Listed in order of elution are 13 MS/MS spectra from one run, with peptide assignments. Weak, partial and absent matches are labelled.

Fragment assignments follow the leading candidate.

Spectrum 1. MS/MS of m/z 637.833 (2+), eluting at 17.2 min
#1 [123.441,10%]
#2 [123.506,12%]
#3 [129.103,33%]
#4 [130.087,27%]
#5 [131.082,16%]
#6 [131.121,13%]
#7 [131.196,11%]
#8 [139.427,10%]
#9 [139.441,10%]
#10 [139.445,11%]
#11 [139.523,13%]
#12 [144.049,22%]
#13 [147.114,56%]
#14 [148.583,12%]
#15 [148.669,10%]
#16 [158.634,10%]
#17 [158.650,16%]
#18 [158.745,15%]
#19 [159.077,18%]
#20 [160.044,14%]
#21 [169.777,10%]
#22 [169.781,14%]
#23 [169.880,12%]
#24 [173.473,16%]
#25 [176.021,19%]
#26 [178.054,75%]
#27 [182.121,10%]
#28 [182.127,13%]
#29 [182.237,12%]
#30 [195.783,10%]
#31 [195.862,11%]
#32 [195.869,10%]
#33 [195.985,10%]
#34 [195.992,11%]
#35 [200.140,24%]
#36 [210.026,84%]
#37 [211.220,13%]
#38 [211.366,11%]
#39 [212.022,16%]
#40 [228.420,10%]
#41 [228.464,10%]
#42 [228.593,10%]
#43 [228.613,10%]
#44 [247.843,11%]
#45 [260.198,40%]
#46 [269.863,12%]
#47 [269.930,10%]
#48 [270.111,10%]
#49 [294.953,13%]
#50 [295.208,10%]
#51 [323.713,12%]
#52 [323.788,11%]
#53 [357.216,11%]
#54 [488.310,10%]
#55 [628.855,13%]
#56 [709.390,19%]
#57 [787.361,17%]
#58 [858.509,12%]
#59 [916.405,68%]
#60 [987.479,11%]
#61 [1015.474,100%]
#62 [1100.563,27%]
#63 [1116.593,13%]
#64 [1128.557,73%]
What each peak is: 129.103 -> y1-18, 130.087 -> y1-17, 131.082 -> a2, 147.114 -> y1, 159.077 -> b2, 260.198 -> y2, 270.111 -> b3-18, 488.310 -> y4, 787.361 -> b7, 858.509 -> y7, 916.405 -> b8, 987.479 -> a9, 1015.474 -> b9, 1100.563 -> a10, 1116.593 -> y9, 1128.557 -> b10
First choice: SAEEVRDEVLK [98%]

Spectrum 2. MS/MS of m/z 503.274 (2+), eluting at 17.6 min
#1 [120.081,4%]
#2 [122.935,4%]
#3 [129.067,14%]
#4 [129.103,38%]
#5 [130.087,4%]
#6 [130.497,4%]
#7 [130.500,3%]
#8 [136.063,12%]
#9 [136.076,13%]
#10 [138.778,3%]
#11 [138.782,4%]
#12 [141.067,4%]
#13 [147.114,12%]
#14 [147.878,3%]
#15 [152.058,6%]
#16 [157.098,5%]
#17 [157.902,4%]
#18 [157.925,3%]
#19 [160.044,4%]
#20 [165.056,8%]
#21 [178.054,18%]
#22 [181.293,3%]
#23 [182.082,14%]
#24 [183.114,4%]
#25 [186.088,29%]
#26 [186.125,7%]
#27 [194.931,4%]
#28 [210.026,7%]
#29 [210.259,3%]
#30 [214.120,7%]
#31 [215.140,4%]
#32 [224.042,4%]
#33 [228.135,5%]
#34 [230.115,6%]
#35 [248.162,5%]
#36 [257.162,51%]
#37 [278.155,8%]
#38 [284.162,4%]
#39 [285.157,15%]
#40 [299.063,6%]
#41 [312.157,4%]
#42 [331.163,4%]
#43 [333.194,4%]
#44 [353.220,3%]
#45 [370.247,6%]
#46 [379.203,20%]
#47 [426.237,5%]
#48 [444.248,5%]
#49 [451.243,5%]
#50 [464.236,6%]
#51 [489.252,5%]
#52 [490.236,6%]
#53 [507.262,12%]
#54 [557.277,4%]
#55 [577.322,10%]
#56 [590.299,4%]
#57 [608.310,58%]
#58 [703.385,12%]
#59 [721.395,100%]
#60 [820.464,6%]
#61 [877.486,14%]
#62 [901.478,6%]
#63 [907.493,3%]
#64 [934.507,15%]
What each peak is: 129.067 -> b2, 129.103 -> y1-18, 130.087 -> y1-17, 147.114 -> y1, 157.098 -> internal-GV, 186.088 -> b3, 214.120 -> internal-GGV, 215.140 -> internal-LT, 230.115 -> internal-TQ, 257.162 -> a4, 278.155 -> y2, 285.157 -> b4, 331.163 -> internal-TQT, 379.203 -> y3, 444.248 -> internal-LTQT, 489.252 -> y4-18, 490.236 -> y4-17, 507.262 -> y4, 590.299 -> y5-18, 608.310 -> y5, 703.385 -> y6-18, 721.395 -> y6, 820.464 -> y7, 877.486 -> y8, 934.507 -> y9
First choice: AGGVLTQTMK [99%]

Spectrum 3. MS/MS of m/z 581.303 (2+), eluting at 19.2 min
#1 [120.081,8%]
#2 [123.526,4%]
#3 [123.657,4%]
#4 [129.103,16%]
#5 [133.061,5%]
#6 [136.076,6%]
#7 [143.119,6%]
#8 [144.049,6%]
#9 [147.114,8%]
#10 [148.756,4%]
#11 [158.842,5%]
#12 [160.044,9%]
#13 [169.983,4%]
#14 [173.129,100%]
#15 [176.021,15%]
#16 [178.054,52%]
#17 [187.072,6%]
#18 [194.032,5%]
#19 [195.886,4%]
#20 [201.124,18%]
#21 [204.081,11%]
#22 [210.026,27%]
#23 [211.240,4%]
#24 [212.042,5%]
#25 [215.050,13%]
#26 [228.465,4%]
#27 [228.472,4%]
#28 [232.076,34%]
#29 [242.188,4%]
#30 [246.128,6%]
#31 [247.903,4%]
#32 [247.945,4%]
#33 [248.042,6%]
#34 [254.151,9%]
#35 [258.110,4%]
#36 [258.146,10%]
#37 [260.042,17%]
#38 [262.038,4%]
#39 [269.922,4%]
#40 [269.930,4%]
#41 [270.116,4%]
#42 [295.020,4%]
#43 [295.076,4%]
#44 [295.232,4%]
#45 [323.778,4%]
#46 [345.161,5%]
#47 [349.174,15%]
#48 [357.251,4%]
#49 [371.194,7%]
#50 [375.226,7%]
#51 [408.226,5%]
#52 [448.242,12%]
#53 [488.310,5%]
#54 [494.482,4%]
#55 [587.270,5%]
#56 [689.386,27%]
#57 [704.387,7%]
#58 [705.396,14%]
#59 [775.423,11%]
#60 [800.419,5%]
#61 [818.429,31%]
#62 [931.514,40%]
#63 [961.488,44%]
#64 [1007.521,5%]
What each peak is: 129.103 -> y1-18, 147.114 -> y1, 173.129 -> a2, 201.124 -> b2, 258.110 -> internal-GEA, 258.146 -> b3, 371.194 -> internal-IGEA, 375.226 -> y3, 488.310 -> y4, 704.387 -> y6, 775.423 -> y7, 961.488 -> y9
First choice: SIGEATDIVEK [99%]
Apparently also in the isolation window: AC(cam)LEGAIVSDK [z=2] - 232.076 -> b2, 345.161 -> b3, 349.174 -> y3, 448.242 -> y4, 689.386 -> y7, 818.429 -> y8, 931.514 -> y9

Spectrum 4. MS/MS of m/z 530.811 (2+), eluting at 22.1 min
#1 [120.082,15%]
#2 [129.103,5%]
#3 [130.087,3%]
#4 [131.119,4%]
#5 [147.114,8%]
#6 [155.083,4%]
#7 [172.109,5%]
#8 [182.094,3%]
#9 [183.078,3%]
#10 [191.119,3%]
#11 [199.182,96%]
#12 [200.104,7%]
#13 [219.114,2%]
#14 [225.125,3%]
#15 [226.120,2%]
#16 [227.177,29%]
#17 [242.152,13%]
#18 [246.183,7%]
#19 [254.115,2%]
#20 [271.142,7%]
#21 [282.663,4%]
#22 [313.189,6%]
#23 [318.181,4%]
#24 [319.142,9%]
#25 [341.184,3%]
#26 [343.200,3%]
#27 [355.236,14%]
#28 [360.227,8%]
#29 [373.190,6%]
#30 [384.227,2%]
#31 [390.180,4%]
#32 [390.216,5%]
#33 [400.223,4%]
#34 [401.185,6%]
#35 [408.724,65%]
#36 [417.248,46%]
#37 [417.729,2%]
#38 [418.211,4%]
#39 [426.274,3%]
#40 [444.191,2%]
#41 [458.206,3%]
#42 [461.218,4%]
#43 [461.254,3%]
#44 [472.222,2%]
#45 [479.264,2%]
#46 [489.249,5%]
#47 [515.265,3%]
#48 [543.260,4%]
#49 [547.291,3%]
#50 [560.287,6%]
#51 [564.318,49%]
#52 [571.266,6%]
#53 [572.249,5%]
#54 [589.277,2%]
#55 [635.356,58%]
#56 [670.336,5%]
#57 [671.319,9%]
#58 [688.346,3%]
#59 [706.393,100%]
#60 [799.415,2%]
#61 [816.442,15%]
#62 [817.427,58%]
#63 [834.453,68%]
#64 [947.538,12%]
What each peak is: 120.082 -> imm F, 129.103 -> y1-18, 130.087 -> y1-17, 147.114 -> y1, 172.109 -> internal-QA-28, 191.119 -> internal-AF-28, 199.182 -> a2, 200.104 -> internal-QA, 219.114 -> internal-AF, 227.177 -> b2, 242.152 -> internal-LQ, 246.183 -> y2, 271.142 -> internal-QAA, 282.663 -> y5^2, 313.189 -> internal-LQA, 318.181 -> y6^2, 319.142 -> internal-FGN, 343.200 -> y3-17, 355.236 -> b3, 360.227 -> y3, 384.227 -> internal-LQAA, 390.180 -> internal-AFGN, 400.223 -> y4-17, 417.248 -> y4, 417.729 -> y8^2, 418.211 -> internal-QAAF, 426.274 -> b4, 547.291 -> y5-17, 564.318 -> y5, 635.356 -> y6, 706.393 -> y7, 817.427 -> y8-17, 834.453 -> y8, 947.538 -> y9
First choice: LLQAAFGNVK [99%]

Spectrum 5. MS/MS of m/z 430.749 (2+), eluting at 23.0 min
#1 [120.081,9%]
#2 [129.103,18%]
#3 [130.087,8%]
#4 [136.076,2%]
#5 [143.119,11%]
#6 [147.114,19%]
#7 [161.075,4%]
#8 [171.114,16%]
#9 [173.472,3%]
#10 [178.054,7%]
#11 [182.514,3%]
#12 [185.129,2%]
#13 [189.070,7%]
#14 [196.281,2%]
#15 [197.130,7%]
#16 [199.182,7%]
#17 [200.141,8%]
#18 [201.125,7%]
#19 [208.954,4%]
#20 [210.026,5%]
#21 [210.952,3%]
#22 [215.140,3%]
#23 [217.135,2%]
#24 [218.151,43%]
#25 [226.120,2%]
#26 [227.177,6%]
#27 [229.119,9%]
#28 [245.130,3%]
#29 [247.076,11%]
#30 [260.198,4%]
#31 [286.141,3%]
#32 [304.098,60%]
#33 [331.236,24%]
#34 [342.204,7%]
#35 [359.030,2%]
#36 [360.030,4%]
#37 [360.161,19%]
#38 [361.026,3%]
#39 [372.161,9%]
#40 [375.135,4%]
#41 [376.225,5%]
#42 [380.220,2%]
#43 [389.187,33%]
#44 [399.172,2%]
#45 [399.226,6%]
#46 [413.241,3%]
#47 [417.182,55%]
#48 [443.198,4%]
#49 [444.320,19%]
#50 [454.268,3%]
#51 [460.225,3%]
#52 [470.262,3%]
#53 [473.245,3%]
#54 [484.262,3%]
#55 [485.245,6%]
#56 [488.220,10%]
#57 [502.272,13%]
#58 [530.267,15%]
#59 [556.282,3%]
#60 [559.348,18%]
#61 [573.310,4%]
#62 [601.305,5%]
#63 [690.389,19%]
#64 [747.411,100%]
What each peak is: 129.103 -> y1-18, 130.087 -> y1-17, 143.119 -> a2, 147.114 -> y1, 161.075 -> internal-GM-28, 171.114 -> b2, 185.129 -> internal-IA, 189.070 -> internal-GM, 199.182 -> internal-LI-28, 200.141 -> y2-18, 201.125 -> y2-17, 218.151 -> y2, 227.177 -> internal-LI, 229.119 -> internal-DL, 247.076 -> internal-MD, 304.098 -> internal-GMD, 331.236 -> y3, 342.204 -> internal-DLI, 360.161 -> internal-MDL, 389.187 -> a4, 399.172 -> b4-18, 413.241 -> internal-DLIA, 417.182 -> b4, 444.320 -> y4, 473.245 -> internal-MDLI, 502.272 -> a5, 530.267 -> b5, 559.348 -> y5, 690.389 -> y6, 747.411 -> y7
First choice: IGMDLIAK [99%]

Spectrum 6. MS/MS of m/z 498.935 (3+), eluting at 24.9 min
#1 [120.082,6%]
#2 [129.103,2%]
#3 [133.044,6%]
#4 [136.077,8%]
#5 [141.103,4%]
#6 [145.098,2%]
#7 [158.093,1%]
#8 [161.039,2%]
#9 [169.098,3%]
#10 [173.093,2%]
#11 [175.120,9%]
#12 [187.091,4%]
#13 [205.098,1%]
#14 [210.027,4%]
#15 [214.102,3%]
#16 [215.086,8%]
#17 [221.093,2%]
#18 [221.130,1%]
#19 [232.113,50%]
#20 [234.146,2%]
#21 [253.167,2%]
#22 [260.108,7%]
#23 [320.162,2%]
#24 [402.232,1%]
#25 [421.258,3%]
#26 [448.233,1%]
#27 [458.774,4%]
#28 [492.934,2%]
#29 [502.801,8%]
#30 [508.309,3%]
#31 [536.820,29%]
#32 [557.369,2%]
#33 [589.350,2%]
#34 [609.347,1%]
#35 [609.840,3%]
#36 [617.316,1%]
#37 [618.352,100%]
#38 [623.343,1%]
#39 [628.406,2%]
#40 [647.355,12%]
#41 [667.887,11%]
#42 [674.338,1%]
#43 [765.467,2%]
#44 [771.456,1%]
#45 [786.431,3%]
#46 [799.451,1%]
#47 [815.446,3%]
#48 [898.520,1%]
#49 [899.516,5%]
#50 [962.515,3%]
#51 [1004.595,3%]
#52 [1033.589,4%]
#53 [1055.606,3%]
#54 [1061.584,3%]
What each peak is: 120.082 -> imm F, 133.044 -> a1, 136.077 -> imm Y, 158.093 -> y1-17, 175.120 -> y1, 221.093 -> internal-YG, 232.113 -> a2, 260.108 -> b2, 320.162 -> internal-VYG, 402.232 -> y6^2, 421.258 -> y3, 458.774 -> y7^2, 492.934 -> parent-18^3, 508.309 -> y8^2, 536.820 -> y9^2, 609.347 -> y10-18^2, 609.840 -> y10-17^2, 618.352 -> y10^2, 647.355 -> y5, 667.887 -> y11^2, 674.338 -> b6-18, 786.431 -> y6-17, 899.516 -> y7-17, 1055.606 -> y9-17
First choice: C(cam)VYGVLRPEFVR [99%]

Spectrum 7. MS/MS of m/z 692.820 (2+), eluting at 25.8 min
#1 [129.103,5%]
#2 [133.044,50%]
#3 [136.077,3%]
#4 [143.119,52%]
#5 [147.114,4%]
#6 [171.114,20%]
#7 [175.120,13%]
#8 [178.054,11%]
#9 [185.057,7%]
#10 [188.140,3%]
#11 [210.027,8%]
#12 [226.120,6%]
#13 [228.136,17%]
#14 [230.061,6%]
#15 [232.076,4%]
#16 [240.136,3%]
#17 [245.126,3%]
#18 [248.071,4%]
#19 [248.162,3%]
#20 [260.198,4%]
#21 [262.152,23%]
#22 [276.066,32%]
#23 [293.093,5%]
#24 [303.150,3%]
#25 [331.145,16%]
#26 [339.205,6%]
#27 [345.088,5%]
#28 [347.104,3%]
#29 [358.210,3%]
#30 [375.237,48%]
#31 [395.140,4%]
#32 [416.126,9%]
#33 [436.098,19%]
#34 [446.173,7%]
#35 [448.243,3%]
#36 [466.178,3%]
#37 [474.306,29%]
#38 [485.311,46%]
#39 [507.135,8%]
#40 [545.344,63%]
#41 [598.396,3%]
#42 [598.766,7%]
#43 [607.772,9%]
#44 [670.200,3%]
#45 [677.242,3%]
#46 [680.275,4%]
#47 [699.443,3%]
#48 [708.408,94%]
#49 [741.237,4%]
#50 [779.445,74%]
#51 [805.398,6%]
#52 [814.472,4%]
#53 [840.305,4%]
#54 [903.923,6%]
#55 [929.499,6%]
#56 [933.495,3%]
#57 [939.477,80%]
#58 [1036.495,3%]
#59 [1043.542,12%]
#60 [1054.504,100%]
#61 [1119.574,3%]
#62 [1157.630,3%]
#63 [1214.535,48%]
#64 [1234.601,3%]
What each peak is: 133.044 -> imm C(cam), 136.077 -> imm Y, 143.119 -> a2, 171.114 -> b2, 175.120 -> y1, 232.076 -> internal-C(cam)A, 245.126 -> y2-17, 248.071 -> internal-C(cam)D-28, 262.152 -> y2, 276.066 -> internal-C(cam)D, 303.150 -> a3, 331.145 -> b3, 347.104 -> internal-DC(cam)A, 358.210 -> y3-17, 375.237 -> y3, 395.140 -> internal-C(cam)AY, 436.098 -> internal-C(cam)DC(cam), 446.173 -> b4, 466.178 -> internal-C(cam)AYA, 474.306 -> y4, 507.135 -> internal-C(cam)DC(cam)A, 545.344 -> y5, 598.766 -> y10-18^2, 607.772 -> y10^2, 677.242 -> b6, 708.408 -> y6, 779.445 -> y7, 840.305 -> b7, 939.477 -> y8, 1036.495 -> y9-18, 1054.504 -> y9, 1214.535 -> y10
First choice: GLC(cam)DC(cam)AYAVLSR [99%]

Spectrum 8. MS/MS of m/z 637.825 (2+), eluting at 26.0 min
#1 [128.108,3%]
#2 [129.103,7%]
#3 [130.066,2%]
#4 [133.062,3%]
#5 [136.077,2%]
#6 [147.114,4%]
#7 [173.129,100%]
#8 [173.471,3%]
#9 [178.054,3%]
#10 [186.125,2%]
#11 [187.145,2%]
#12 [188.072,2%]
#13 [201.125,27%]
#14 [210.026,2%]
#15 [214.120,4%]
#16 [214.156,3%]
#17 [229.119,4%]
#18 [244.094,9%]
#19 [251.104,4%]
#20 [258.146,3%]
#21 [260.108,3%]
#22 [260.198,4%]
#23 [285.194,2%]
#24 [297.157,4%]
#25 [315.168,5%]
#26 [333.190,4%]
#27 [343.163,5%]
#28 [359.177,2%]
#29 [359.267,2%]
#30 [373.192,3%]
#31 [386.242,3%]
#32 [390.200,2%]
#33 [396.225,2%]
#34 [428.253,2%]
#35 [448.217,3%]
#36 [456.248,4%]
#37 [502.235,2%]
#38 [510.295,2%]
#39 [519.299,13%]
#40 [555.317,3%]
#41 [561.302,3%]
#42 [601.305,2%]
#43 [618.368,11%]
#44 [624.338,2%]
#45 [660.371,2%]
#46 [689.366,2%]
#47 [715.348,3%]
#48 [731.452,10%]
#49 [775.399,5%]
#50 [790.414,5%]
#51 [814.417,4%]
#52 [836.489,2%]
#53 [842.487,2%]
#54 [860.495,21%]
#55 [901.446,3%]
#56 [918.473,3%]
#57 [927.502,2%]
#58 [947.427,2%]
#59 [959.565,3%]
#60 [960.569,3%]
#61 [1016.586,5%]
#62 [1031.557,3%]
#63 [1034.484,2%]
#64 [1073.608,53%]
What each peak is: 129.103 -> y1-18, 147.114 -> y1, 186.125 -> y2-18, 244.094 -> b2, 258.146 -> y3-17, 390.200 -> y4, 689.366 -> y6, 790.414 -> y7, 901.446 -> y8-17, 918.473 -> y8, 1031.557 -> y9
First choice: DQIQTWIDAGK [90%]
Apparently also in the isolation window: TVGGVEIVC(cam)VLK [z=2] - 201.125 -> b2, 260.198 -> y2, 315.168 -> b4, 359.267 -> y3, 519.299 -> y4, 618.368 -> y5, 731.452 -> y6, 860.495 -> y7, 959.565 -> y8, 1016.586 -> y9, 1073.608 -> y10

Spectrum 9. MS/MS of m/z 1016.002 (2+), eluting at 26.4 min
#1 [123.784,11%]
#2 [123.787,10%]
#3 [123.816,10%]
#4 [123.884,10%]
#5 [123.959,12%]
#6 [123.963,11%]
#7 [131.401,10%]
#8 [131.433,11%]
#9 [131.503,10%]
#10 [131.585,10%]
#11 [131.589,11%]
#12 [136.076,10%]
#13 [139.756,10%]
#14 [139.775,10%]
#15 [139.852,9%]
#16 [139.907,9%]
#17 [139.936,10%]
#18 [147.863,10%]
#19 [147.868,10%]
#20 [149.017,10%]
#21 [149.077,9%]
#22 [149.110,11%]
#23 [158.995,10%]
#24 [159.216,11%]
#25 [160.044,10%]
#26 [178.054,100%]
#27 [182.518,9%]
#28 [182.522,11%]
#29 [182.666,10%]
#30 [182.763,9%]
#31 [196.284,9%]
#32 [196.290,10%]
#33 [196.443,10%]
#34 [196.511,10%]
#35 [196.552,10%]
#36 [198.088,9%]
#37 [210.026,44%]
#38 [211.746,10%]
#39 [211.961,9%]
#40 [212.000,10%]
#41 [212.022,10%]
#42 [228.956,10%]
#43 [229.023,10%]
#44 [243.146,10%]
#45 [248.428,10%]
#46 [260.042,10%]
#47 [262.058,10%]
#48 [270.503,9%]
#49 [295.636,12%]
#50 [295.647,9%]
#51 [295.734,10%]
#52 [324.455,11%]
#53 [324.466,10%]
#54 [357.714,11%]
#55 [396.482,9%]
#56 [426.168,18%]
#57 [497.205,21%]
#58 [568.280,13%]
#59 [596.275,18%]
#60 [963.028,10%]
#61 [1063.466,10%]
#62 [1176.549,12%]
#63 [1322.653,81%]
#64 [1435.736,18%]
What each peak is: 136.076 -> imm Y, 426.168 -> b3, 497.205 -> b4, 568.280 -> a5, 596.275 -> b5, 1322.653 -> y11, 1435.736 -> y12
First choice: YFDAVIPEYSEKDDVLK [90%]

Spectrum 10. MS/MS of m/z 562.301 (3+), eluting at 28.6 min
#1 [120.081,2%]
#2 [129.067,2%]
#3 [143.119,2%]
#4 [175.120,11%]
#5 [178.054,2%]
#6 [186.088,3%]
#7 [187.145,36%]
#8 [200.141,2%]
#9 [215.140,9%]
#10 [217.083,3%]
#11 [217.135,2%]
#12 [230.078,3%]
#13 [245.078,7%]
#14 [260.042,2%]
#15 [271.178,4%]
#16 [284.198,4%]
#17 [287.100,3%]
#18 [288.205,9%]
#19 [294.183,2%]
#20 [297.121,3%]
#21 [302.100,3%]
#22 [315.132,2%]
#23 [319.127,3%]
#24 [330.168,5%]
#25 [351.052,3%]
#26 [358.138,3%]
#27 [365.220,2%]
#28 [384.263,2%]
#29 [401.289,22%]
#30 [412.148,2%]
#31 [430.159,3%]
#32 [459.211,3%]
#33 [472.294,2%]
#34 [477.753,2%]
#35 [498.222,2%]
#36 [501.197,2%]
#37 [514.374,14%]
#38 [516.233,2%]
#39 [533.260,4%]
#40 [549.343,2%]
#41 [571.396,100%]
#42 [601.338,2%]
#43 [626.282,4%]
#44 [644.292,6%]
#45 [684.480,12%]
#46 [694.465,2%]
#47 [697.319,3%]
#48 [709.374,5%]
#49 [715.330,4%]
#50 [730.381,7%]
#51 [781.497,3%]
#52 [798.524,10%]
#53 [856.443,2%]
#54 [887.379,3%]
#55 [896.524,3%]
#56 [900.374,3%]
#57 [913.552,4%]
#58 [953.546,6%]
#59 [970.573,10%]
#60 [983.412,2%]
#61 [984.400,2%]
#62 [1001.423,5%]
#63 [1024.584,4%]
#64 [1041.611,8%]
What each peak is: 129.067 -> internal-AG, 175.120 -> y1, 186.088 -> internal-GQ, 187.145 -> a2, 215.140 -> b2, 217.083 -> internal-DE-28, 230.078 -> internal-DN, 245.078 -> internal-DE, 271.178 -> y2-17, 284.198 -> internal-LGL, 287.100 -> internal-GDN, 288.205 -> y2, 297.121 -> internal-EGQ-18, 302.100 -> internal-DEG, 315.132 -> internal-EGQ, 330.168 -> b3, 358.138 -> internal-AGDN, 384.263 -> y3-17, 401.289 -> y3, 430.159 -> internal-DEGQ, 459.211 -> b4, 498.222 -> b5-18, 514.374 -> y4, 516.233 -> b5, 571.396 -> y5, 626.282 -> b6-18, 644.292 -> b6, 684.480 -> y6, 697.319 -> b7-18, 715.330 -> b7, 781.497 -> y7-17, 798.524 -> y7, 887.379 -> b9, 896.524 -> y8-17, 913.552 -> y8, 953.546 -> y9-17, 970.573 -> y9, 983.412 -> b10-18, 984.400 -> b10-17, 1001.423 -> b10, 1024.584 -> y10-17, 1041.611 -> y10
First choice: TLDEGQAGDNLGLLLR [99%]

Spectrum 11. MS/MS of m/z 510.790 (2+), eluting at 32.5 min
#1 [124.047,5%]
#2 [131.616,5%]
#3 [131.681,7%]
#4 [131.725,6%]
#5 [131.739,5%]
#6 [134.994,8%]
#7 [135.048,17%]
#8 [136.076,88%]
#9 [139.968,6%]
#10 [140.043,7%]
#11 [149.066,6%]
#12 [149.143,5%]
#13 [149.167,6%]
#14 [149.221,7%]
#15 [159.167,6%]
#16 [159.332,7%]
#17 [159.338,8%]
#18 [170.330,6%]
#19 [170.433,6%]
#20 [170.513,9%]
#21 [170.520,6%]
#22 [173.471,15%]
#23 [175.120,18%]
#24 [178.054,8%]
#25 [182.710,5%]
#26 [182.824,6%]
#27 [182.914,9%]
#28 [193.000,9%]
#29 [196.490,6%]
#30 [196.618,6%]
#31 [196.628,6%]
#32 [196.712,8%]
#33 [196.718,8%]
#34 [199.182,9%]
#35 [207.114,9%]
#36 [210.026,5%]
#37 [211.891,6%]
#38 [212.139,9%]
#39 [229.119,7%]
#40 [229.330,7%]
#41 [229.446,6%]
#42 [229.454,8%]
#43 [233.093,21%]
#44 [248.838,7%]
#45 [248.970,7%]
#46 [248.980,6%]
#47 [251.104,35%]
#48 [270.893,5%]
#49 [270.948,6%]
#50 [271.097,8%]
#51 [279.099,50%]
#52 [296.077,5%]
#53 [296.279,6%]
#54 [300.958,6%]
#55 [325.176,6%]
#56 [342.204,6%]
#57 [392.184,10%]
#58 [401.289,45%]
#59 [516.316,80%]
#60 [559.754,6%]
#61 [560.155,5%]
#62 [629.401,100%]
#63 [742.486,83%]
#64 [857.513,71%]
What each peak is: 136.076 -> imm Y, 175.120 -> y1, 229.119 -> internal-DI, 251.104 -> a2, 279.099 -> b2, 342.204 -> internal-DII, 392.184 -> b3, 401.289 -> y3, 516.316 -> y4, 629.401 -> y5, 742.486 -> y6, 857.513 -> y7
First choice: YDIIDLLR [99%]

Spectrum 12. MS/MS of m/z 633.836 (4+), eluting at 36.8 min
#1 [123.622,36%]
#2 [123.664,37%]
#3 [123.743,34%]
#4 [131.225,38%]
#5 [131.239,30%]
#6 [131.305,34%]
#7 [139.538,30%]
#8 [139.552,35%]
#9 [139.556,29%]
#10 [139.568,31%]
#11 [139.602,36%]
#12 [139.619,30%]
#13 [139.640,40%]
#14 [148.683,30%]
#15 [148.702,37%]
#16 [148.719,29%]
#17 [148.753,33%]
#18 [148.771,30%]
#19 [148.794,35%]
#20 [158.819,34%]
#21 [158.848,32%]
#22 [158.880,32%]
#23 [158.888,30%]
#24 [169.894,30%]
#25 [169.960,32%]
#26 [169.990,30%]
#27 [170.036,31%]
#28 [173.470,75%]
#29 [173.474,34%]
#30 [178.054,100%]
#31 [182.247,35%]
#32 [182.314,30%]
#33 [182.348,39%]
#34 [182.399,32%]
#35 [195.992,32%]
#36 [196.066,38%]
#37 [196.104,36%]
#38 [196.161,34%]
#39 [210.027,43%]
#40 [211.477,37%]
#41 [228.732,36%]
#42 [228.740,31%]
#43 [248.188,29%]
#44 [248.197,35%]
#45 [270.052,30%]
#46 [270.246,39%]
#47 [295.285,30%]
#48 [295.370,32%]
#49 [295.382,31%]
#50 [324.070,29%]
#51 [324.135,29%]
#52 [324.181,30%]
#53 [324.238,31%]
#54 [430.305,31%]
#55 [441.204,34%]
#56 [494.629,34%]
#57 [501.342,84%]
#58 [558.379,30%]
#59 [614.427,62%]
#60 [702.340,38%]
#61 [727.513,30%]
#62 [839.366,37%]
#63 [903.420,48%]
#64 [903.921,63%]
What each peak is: 430.305 -> y4, 501.342 -> y5, 614.427 -> y6, 702.340 -> b13^2, 727.513 -> y7, 839.366 -> b8, 903.420 -> b16^2, 903.921 -> b16^2 13C
First choice: TNAHAESQVISHQIC(cam)ELIAGIIK [90%]

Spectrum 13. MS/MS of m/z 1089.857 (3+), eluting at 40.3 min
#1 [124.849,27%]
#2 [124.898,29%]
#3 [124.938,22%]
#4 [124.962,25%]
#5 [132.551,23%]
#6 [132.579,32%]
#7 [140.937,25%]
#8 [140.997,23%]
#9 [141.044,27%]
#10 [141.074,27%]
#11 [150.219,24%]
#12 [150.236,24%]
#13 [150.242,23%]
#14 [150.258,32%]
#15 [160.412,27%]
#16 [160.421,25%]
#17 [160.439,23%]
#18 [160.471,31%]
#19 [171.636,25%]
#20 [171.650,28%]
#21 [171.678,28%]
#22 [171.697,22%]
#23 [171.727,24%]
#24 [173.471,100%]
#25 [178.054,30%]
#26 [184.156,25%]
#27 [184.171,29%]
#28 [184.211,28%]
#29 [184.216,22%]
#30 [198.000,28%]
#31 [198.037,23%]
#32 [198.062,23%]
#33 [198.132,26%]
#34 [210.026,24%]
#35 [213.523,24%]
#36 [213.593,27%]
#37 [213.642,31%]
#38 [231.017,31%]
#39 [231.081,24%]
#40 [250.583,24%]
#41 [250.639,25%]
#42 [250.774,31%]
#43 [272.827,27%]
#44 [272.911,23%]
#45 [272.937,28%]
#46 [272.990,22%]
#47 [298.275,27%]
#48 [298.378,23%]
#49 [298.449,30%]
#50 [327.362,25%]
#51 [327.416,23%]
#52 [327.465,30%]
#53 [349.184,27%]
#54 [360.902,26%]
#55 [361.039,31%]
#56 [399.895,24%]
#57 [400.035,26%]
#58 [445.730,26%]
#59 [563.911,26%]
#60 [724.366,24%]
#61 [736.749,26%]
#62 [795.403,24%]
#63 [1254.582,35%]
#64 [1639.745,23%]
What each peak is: 349.184 -> y3, 724.366 -> y6, 795.403 -> y7, 1254.582 -> y11, 1639.745 -> y16
First choice: QAFSSPDTIGNNVAIIGGAAEGC(cam)ELADFLSSR [60%]

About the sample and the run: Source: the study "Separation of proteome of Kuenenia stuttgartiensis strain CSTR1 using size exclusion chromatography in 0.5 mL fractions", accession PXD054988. organism=Candidatus Kuenenia stuttgartensis. The sample: run type: fraction series; strain: CSTR1; material: cell extract; extract: size exclusion fraction F18 (0.5 mL); fraction: F18. Protease for the digest: trypsin. The spectra come from Orbitrap Fusion, and fragmentation was by HCD.